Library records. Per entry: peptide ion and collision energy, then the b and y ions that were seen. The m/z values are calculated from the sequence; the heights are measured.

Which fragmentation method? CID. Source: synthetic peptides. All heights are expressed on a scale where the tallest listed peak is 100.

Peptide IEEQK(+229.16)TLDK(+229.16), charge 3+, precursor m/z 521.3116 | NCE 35
243.1339 5 b2
372.1765 5 b3
376.2757 12 y1
429.2502 17 b5^2
479.7740 19 b6^2
491.3027 100 y2
500.2351 90 b4
531.8498 6 y5^2
536.3160 45 b7^2
593.8295 11 b8^2
595.8791 6 y6^2
604.3867 14 y3
660.4004 12 y7^2
705.4344 14 y4

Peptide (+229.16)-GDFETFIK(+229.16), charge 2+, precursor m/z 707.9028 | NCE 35
287.1917 8 b1
376.2757 70 y1
402.2186 100 b2
489.3598 36 y2
549.2870 14 b3
636.4282 30 y3
678.3297 57 b4
737.4759 57 y4
779.3773 22 b5
866.5185 21 y5
926.4457 47 b6
1013.5869 93 y6
1039.5298 58 b7
1128.6139 10 y7

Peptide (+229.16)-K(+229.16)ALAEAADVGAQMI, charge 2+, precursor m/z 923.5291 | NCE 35
391.2010 1 y3
557.3552 7 b7^2
587.4281 4 b1
614.8687 61 b8^2
618.3279 4 y6
658.4652 3 b2
664.4030 30 b9^2
692.9136 26 b10^2
728.4322 43 b11^2
733.3549 1 y7
771.5493 5 b3
792.4615 100 b12^2
804.3920 2 y8
842.5864 7 b4
857.9818 62 b13^2
875.4291 2 y9
971.6290 9 b5
1042.6661 7 b6
1113.7032 11 b7
1228.7301 21 b8
1327.7986 17 b9
1384.8201 4 b10
1455.8572 10 b11

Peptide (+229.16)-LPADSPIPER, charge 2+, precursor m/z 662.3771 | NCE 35
343.2543 30 b1
401.2143 3 y3
491.2536 1 y9^2
511.3441 1 b3
611.3511 3 y5
626.3711 94 b4
698.3832 100 y6
713.4031 2 b5
813.4101 2 y7
923.5400 11 b7
981.5000 59 y9
1149.6353 6 b9

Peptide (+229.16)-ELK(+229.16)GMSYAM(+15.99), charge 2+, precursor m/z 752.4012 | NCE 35
359.2128 9 b1
443.7917 7 b4^2
472.2969 4 b2
509.3120 13 b5^2
552.8280 19 b6^2
634.3597 51 b7^2
669.8782 100 b8^2
675.2477 3 y6
829.5547 7 b3
886.5762 2 b4
1017.6167 4 b5
1032.5056 4 y7
1104.6487 3 b6
1145.5896 6 y8
1267.7120 3 b7
1338.7491 2 b8

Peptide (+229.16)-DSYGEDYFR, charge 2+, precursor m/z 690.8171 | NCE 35
322.1874 2 y2
345.1971 13 b1
432.2292 5 b2
485.2507 83 y3
595.2925 7 b3
600.2776 18 y4
652.3140 7 b4
729.3203 1 y5
781.3566 20 b5
786.3417 5 y6
896.3835 100 b6
949.4050 5 y7
1036.4370 18 y8
1059.4468 16 b7
1206.5153 8 b8

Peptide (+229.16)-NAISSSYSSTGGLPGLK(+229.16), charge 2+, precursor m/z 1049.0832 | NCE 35
344.2131 6 b1
376.2757 11 y1
415.2502 11 b2
486.3080 1 y8^2
489.3598 3 y2
528.3343 15 b3
529.8240 1 y9^2
546.3813 4 y3
573.3400 1 y10^2
615.3663 12 b4
643.4340 100 y4
702.3984 6 b5
756.5181 5 y5
789.4304 7 b6
813.5396 6 y6
870.5610 17 y7
877.4803 1 y16^2
952.4937 12 b7
971.6087 17 y8
1039.5258 4 b8
1058.6407 9 y9
1126.5577 7 b9
1145.6727 14 y10
1227.6055 5 b10
1284.6270 6 b11
1308.7361 8 y11
1341.6484 26 b12
1395.7681 8 y12
1454.7324 68 b13
1482.8002 7 y13
1551.7853 3 b14
1569.8322 27 y14
1608.8066 2 b15
1682.9163 6 y15
1721.8907 14 b16
1753.9534 2 y16

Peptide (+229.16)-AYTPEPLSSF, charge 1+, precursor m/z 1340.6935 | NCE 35
464.2707 23 b2
550.2871 23 y5
565.3184 67 b3
662.3711 1 b4
776.3825 27 y7
791.4137 100 b5
877.4302 11 y8
888.4664 6 b6
1001.5505 41 b7
1040.4935 6 y9
1088.5825 30 b8
1175.6146 27 b9

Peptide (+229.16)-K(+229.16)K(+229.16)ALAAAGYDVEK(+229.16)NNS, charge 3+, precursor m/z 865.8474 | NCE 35
346.2004 1 y4^2
460.2560 1 y6^2
472.8466 7 b2^2
508.3652 12 b3^2
564.9072 31 b4^2
587.4281 5 b1
599.3011 2 y8^2
600.4258 44 b5^2
635.9443 52 b6^2
663.3304 7 y10^2
671.4629 41 b7^2
691.3936 17 y4
698.8489 2 y11^2
699.9736 27 b8^2
781.5053 18 b9^2
790.9095 3 y13^2
820.4362 13 y5
826.4281 3 y14^2
839.0187 100 b10^2
888.5530 26 b11^2
919.5046 28 y6
944.6860 1 b2
953.0743 24 b12^2
1005.0570 3 y15^2
1034.5316 13 y7
1128.8071 3 b4
1131.7032 4 b13^2
1188.7247 4 b14^2
1197.5948 6 y8
1199.8442 2 b5
1245.7461 4 b15^2
1254.6163 15 y9
1270.8813 3 b6
1325.6534 12 y10
1341.9185 2 b7
1396.6906 6 y11
1398.9399 1 b8
1467.7277 4 y12
1580.8118 1 y13
1677.0303 2 b10

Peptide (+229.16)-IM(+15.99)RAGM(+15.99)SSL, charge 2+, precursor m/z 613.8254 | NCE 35
219.1339 8 y2
306.1660 5 y3
343.2543 48 b1
359.2176 30 b4^2
387.7283 10 b5^2
442.7019 2 y8^2
453.2014 35 y4
461.2460 25 b6^2
490.2897 32 b2
504.7620 38 b7^2
510.2228 2 y5
548.2781 100 b8^2
646.3908 20 b3
717.4279 10 b4
737.3610 10 y7
774.4493 8 b5
884.3964 52 y8
921.4847 8 b6
1008.5168 18 b7

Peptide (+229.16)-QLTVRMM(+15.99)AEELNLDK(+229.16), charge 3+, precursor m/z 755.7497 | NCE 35
376.2757 100 y1
491.3027 33 y2
604.3867 17 y3
653.3464 33 b9^2
717.8677 17 b10^2
718.4297 67 y4
719.8596 33 y10^2
774.4098 33 b11^2
831.5137 67 y5
887.9733 33 b13^2
945.4868 83 b14^2
954.5103 17 y14^2
960.5563 17 y6

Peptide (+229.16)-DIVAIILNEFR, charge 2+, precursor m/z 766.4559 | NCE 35
322.1874 59 y2
345.1971 74 b1
396.2242 4 y6^2
451.2299 6 y3
452.7662 7 y7^2
458.2812 49 b2
488.2847 7 y8^2
557.3496 59 b3
565.2729 29 y4
594.3610 10 y10^2
628.3867 61 b4
678.3569 45 y5
741.4708 100 b5
791.4410 30 y6
854.5549 64 b6
904.5251 38 y7
967.6389 26 b7
975.5622 70 y8
1074.6306 64 y9
1081.6819 20 b8
1187.7147 43 y10
1210.7245 57 b9
1357.7928 17 b10

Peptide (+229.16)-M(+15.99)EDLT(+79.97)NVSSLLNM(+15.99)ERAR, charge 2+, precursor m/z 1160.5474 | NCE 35
506.2482 1 b2
621.2751 9 b3
734.3592 1 b4
792.3781 1 y6
905.4622 1 y7
972.4482 2 y16^2
1018.5462 2 y8
1105.5782 3 y9
1128.4846 100 b7
1192.6102 2 y10
1291.6787 1 y11
1405.7217 5 y12
1699.8197 5 y14